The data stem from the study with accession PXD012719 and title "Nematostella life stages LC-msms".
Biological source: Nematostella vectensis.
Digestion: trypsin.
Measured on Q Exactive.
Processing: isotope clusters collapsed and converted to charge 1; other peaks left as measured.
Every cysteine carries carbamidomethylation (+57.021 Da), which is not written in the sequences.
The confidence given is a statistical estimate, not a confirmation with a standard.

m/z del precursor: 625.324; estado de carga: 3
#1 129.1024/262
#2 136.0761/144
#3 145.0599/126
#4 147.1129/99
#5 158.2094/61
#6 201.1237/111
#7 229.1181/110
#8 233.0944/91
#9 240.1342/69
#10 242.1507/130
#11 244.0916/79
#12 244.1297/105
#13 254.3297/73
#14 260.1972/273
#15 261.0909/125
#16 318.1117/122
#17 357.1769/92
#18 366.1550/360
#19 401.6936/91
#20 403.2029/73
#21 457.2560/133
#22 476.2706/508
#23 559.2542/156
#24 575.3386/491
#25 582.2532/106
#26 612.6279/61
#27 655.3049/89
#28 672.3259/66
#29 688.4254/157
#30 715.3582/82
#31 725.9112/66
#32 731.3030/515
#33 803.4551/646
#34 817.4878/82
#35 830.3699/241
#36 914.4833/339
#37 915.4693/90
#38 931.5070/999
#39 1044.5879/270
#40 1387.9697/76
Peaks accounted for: none made
Candidates: unassigned